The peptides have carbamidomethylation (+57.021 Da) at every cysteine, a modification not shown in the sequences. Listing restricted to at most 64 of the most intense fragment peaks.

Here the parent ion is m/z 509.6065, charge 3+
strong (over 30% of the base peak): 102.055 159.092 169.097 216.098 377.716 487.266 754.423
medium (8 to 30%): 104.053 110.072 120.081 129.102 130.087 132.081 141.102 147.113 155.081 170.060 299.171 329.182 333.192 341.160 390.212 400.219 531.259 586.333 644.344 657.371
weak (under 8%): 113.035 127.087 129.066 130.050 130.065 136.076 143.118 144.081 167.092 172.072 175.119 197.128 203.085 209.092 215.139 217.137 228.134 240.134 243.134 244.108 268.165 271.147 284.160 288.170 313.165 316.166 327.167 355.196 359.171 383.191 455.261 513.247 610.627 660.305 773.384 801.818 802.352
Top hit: TNLAMLEPAVPGWK [very strong]
Mods: none | Molecular formula: C70H111N17O19S | Calculated monoisotopic mass: 1525.7963 Da | Error: +0.9 ppm | Intensity explained: 79% | Bond coverage: 12 of 13 | Protein: Phosphoenolpyruvate carboxykinase [GTP] (bma-pck-1, A0A0J9XT10) | Protein positions: 361-374 | Stretches of unproven order: T1-N2
Fragment ions: 147.113 y1; 333.192 y2; 390.212 y3; 487.266 y4; 586.333 y5; 657.371 y6; 754.423 y7; 377.716 y7²⁺; 216.098 b2; 329.182 b3; 400.219 b4; 531.259 b5; 644.344 b6; 773.384 b7; 129.102 y1-H2O; 130.087 y1-NH3; 316.166 y2-NH3; 383.191 b4-NH3; 513.247 b5-H2O; 127.087 internal PG-CO; 141.102 internal PA-CO; 155.081 internal PG; 169.097 internal PA; 197.128 internal VP; 203.085 internal AM; 215.139 internal LE-CO; 228.134 internal NL; 243.134 internal LE; 244.108 internal GW; 268.165 internal PAV; 299.171 internal NLA; 341.160 internal PGW; 102.055 imm(E); 104.053 imm(M); 159.092 imm(W)

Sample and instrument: Organism(s): Brugia malayi. Sample conditions: material: whole worms; time: adult male; treatment: PNGase F deglycosylation in 18O water; extract: total tryptic peptides (no enrichment). The peptides come from proteins digested with trypsin. The spectra were recorded on Q Exactive.